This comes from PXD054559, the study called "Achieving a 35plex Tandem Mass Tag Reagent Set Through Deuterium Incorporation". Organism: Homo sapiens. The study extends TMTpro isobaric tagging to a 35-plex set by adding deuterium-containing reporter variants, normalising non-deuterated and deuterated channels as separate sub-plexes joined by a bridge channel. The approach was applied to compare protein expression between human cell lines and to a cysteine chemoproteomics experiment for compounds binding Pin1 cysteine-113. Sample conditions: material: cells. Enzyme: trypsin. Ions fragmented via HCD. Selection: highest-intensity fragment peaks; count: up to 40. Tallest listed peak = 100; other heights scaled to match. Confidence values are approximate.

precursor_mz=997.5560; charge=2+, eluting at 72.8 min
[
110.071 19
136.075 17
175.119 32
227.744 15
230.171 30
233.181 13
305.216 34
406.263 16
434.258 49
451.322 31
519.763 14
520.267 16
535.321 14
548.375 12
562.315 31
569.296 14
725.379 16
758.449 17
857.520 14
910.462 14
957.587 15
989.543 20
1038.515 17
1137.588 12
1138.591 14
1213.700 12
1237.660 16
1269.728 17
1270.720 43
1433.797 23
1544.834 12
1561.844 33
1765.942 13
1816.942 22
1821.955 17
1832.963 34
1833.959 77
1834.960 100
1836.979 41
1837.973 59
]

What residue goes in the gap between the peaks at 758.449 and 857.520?
A difference of 99.071 is observed; it matches valine (V), residue mass 99.068.

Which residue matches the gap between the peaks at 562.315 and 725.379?
Here the gap is 163.064, a match for tyrosine (Y) with its residue mass of 163.063.

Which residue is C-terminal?
Arginine [R].

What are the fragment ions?
434.258 [b1]; 305.216 [intact tag]; 175.119 [y1]; 562.315 [b2]; 1269.728 [y12]; 136.075 [Y immonium]; 1038.515 [b6]; 758.449 [y7]; 725.379 [b3]; 406.263 [a1]; 857.520 [y8]; 1138.591 [b7 iso1]; 910.462 [b5]; 1137.588 [b7]; 1544.834 [b11-H2O]

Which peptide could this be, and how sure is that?
(+304.21)-EQYGQQVVVNLLGSR
Match probability: 99%

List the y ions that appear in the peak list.
y1, y7, y8 and y12.

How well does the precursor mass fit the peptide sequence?
Calc. m/z 997.5531, error +2.9 ppm.

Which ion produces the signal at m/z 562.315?
The ion observed at m/z 562.315 is b2. It represents the first 2 residues (EQ), charge 1+.